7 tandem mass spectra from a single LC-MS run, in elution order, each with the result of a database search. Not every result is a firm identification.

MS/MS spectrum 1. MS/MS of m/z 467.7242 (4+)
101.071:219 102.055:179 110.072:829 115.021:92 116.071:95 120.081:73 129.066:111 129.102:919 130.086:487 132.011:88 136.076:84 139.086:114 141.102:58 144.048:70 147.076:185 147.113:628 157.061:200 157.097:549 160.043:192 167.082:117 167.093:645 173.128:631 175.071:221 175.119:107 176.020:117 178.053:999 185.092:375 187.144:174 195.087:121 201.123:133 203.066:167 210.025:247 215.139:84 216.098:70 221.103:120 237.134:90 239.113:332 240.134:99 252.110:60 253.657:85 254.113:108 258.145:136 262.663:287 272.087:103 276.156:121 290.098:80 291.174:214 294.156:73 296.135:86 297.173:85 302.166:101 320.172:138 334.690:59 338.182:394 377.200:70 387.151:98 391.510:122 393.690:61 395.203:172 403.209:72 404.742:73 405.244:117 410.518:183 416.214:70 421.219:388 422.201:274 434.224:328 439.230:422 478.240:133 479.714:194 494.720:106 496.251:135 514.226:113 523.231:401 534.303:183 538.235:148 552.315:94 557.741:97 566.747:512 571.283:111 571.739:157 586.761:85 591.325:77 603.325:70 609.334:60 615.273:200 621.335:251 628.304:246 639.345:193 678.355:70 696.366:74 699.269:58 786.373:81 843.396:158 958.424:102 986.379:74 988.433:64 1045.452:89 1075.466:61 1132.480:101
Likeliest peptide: no confident match

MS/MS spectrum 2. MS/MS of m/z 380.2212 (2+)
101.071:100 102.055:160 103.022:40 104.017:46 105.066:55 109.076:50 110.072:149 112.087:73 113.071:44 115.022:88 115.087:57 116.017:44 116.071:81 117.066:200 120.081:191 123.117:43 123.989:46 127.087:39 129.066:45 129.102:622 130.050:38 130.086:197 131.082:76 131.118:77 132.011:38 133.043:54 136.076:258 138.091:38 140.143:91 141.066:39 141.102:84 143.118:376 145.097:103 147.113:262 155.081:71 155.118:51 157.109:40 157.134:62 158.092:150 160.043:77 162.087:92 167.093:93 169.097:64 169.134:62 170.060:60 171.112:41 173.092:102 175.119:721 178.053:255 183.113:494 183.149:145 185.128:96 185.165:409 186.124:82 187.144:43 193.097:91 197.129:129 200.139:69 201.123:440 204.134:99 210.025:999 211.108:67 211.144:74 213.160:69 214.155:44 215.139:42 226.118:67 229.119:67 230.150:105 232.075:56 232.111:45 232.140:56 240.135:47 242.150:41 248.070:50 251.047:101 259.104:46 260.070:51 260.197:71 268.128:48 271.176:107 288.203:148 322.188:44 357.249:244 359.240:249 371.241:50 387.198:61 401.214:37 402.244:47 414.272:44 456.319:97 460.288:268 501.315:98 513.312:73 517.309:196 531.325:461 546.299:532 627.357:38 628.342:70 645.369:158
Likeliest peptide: EVATAIR
How sure: 80%
Could also be: none found
What each peak is: 102.055 a1, 112.087 immonium R-NH3, 157.109 y1-H2O, 158.092 y1-NH3, 175.119 y1, 201.123 a2, 211.108 b2-H2O, 229.119 b2, 271.176 y2-NH3, 288.203 y2, 359.240 y3, 460.288 y4, 513.312 y5-H2O, 531.325 y5

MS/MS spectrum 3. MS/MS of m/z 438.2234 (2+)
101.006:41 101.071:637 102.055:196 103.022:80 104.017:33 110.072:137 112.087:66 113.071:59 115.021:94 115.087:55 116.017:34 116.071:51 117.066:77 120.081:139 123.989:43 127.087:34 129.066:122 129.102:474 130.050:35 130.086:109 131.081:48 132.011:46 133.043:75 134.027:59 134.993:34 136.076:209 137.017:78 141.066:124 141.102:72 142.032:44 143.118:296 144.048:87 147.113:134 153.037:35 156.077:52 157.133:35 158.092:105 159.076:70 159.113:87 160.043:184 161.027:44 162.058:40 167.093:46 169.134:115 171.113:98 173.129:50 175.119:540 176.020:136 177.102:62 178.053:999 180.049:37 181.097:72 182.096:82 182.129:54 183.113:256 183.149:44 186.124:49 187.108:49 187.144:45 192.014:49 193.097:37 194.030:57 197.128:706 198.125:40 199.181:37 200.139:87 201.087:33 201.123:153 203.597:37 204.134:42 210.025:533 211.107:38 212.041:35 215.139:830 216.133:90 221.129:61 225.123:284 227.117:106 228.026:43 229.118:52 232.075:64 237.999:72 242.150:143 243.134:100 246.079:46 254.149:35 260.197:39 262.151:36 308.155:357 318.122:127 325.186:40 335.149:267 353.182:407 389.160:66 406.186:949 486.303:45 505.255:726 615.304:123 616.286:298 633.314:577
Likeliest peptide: ELQVAC[Carbamidomethyl]R
How sure: 90%
Could also be: none found
What each peak is: 101.071 immonium Q, 102.055 a1, 112.087 immonium R-NH3, 133.043 immonium C(cam), 158.092 y1-NH3, 175.119 y1, 215.139 a2, 225.123 b2-H2O, 243.134 b2, 318.122 y2-NH3, 335.149 y2, 353.182 b3-H2O, 389.160 y3-NH3, 406.186 y3, 505.255 y4, 616.286 y5-NH3, 633.314 y5

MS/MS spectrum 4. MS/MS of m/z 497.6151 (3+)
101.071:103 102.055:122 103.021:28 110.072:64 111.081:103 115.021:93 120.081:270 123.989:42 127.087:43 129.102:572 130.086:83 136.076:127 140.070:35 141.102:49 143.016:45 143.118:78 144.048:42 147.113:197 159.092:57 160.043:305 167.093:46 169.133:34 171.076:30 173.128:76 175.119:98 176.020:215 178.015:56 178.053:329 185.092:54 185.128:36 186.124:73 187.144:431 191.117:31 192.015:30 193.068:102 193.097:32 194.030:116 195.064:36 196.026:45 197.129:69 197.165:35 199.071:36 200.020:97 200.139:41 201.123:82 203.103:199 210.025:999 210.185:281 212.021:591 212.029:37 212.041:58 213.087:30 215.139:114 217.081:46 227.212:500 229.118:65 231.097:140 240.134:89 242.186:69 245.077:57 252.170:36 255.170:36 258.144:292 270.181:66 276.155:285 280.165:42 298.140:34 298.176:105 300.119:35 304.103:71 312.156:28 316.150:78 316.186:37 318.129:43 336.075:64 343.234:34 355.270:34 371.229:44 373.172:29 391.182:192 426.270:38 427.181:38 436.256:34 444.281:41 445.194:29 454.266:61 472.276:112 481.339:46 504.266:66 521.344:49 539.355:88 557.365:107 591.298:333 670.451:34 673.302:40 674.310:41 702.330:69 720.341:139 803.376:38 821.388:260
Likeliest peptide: IKLTTITESLDEK
How sure: 99%
Could also be: none found
What each peak is: 102.055 immonium E, 129.102 y1-H2O, 130.086 y1-NH3, 147.113 y1, 169.133 b3-H2O++, 242.186 b2, 258.144 y2-H2O, 270.181 b5-H2O++, 276.155 y2, 298.140 int SLD-H2O, 298.176 int LTT-H2O, 300.119 int TES-H2O, 316.150 int SLD, 316.186 int LTT, 318.129 int TES, 343.234 int KLT, 355.270 b3, 373.172 y3-H2O, 391.182 y3, 444.281 int KLTT, 445.194 int ESLD, 504.266 y4, 539.355 b5-H2O, 557.365 b5, 591.298 y5, 670.451 b6, 702.330 y6-H2O, 720.341 y6, 803.376 y7-H2O, 821.388 y7

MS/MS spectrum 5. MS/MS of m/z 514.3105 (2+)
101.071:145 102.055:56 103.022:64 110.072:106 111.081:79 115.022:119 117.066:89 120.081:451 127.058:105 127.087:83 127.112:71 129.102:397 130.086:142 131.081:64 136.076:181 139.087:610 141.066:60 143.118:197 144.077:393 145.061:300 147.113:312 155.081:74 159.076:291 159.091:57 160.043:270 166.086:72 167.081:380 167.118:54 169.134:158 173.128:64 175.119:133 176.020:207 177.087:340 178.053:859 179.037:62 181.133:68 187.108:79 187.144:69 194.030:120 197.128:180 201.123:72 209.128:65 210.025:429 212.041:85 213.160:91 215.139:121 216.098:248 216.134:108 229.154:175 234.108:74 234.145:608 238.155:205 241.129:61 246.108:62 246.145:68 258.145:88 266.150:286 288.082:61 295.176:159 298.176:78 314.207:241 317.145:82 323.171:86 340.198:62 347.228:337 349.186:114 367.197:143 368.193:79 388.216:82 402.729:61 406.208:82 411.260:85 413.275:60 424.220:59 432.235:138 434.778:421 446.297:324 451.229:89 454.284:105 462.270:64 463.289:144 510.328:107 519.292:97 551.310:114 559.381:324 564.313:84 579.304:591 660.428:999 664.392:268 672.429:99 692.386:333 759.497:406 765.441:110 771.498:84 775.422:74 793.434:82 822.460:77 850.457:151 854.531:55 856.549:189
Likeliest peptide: no peptide assigned

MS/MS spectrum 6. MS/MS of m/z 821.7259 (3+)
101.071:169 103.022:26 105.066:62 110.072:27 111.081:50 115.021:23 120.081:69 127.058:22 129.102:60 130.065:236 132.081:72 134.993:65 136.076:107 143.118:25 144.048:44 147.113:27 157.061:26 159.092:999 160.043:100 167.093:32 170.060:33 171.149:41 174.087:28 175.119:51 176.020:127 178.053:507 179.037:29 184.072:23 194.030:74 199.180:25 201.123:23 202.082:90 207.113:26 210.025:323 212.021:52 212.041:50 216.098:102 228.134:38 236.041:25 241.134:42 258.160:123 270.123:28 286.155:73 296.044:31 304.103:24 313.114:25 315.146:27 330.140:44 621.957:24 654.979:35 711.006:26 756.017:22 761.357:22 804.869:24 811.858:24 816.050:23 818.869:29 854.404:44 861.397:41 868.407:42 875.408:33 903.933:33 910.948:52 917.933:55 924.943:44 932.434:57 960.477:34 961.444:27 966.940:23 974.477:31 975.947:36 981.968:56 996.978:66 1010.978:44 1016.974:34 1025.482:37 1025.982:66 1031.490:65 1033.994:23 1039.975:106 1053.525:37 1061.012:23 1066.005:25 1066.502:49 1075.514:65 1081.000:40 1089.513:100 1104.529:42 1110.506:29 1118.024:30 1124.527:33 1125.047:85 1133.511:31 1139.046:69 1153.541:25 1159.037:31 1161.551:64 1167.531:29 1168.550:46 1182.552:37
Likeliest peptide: unidentified

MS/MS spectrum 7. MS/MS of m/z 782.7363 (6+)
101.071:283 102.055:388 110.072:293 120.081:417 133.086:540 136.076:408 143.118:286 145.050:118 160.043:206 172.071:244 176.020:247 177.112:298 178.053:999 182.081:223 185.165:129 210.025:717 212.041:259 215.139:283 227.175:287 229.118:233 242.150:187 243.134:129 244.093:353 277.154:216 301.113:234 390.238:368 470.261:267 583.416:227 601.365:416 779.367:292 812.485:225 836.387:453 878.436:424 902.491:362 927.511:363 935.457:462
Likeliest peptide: no peptide assigned

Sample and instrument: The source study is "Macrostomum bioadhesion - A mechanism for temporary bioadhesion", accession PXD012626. Source organism: Macrostomum lignano. Sample details: strain: DV1; material: adhesive footprints. The enzyme used for digestion was trypsin. The fragmentation method was HCD, and the measurements were made on Q Exactive.